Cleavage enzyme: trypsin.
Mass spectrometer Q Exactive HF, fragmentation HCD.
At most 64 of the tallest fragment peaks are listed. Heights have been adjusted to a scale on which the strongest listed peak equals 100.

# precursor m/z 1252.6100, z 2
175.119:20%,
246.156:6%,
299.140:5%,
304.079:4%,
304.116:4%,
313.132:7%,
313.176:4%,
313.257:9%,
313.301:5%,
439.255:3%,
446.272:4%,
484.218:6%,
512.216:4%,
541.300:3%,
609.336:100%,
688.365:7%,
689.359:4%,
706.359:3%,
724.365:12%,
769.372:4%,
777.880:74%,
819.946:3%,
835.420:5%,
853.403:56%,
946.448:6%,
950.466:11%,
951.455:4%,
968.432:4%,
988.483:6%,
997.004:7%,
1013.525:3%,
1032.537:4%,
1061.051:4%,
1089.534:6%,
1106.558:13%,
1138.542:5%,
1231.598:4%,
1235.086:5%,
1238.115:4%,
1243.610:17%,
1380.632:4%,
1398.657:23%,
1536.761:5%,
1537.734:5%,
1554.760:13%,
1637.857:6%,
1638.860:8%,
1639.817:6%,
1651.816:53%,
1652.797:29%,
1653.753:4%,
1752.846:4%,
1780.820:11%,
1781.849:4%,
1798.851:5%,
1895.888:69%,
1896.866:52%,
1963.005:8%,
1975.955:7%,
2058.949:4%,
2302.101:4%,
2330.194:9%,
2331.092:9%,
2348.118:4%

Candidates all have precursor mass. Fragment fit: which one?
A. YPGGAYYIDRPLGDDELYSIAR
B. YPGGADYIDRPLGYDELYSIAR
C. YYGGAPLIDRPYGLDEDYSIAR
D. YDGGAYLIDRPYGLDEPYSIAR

Answer: C, YYGGAPLIDRPYGLDEDYSIAR. Matching b and y ions: 8 for A, 7 for B, 21 for C and 15 for D.

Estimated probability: 99%
Labelled peaks:
m/z 175.119: y1
m/z 246.156: y2
m/z 446.272: y4
m/z 609.336: y5
m/z 724.365: y6
m/z 853.403: y7
m/z 968.432: y8
m/z 1138.542: y10
m/z 1398.657: y12
m/z 1554.760: y13
m/z 777.880: y13++
m/z 997.004: y17++
m/z 1032.537: y18++
m/z 1061.051: y19++
m/z 1089.534: y20++
m/z 512.216: b5
m/z 950.466: b9
m/z 1106.558: b10
m/z 1651.816: b15
m/z 1895.888: b17
m/z 2058.949: b18
m/z 706.359: y6-H2O
m/z 1380.632: y12-H2O
m/z 1537.734: y13-NH3
m/z 769.372: y13-NH3++
m/z 1975.955: y17-NH3
m/z 988.483: y17-NH3++
m/z 299.140: a2
m/z 484.218: a5
m/z 1243.610: p-H2O++
m/z 439.255: internal PLID